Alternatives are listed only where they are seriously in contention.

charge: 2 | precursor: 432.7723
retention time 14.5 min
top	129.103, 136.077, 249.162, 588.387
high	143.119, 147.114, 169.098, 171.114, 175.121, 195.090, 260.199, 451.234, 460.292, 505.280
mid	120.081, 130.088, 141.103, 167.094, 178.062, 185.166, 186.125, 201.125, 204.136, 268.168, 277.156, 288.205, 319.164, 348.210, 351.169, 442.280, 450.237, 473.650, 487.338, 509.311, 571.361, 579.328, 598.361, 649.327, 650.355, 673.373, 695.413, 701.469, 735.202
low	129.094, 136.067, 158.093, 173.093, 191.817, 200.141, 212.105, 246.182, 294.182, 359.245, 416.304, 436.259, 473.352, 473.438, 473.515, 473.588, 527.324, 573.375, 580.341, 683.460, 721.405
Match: YLTALRK, 0.98
Modified residues: none
Molecular formula: C40H69N11O10
Calculated monoisotopic mass: 863.5229 Da
Precursor mass error: +8.3 ppm
Share of listed intensity explained: 48%
Cleavages seen: 5 of 6
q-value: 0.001
From protein: DNA repair endonuclease XPF (ERCC4, Q92889)
Position in protein: 619-625
Protein's organism: Homo sapiens
Precursor neutral mass: 863.530 Da
Order not shown by the fragments: L5-R6
Annotated peaks: Imm-Y 136.08, y(5) 588.39, y(1)-H2O 129.10, a(2) 249.16, y(1) 147.11, y(4) 487.34, y(6) 701.47, y(1)-NH3 130.09, b(2) 277.16, y(5)-NH3 571.36, internal TALR 442.28, y(3) 416.30, y(6)-H2O 683.46

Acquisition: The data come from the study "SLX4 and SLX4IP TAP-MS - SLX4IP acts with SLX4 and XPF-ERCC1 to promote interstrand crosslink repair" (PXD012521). Species: Homo sapiens. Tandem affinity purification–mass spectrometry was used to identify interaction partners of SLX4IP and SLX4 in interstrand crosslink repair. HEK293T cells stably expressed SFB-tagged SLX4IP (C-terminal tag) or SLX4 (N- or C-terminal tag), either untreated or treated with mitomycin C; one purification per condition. Recorded for this sample: strain: HEK293T; material: cells; treatment: untreated; extract: tandem affinity purification (streptavidin and S-protein beads). The protease used was trypsin. How were the spectra acquired? On Q Exactive, using HCD.